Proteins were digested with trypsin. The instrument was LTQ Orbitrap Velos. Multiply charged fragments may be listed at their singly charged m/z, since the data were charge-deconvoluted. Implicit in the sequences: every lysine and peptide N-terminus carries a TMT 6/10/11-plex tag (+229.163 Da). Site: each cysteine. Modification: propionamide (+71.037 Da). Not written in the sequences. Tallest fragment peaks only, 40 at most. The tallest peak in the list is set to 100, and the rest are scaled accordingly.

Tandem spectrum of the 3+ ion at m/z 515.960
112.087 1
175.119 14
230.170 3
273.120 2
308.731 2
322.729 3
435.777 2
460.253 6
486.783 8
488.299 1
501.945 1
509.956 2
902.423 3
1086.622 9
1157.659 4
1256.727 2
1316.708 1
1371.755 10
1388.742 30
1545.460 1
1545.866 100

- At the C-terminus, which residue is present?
  R (arginine).

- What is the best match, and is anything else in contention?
  GKPETDAVDR - 99%

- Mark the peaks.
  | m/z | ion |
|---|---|
| 112.087 | R-NH3 immonium |
| 175.119 | y1 |
| 230.170 | whole tag |
| 273.120 | y2-NH3 |
| 322.729 | b2(2+) |
| 435.777 | b4(2+) |
| 460.253 | y4 |
| 509.956 | prec-H2O(3+) |
| 902.423 | y8 |
| 1086.622 | b6 |
| 1157.659 | b7 |
| 1256.727 | b8 |
| 1371.755 | b9 |
| 1545.866 | prec |

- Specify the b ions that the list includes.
  b2, b4, b6, b7, b8 and b9.

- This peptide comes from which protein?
  Tight junction protein 1 (Tjp1, P39447), residues 1401 to 1410.

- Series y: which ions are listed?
  y1, y4 and y8.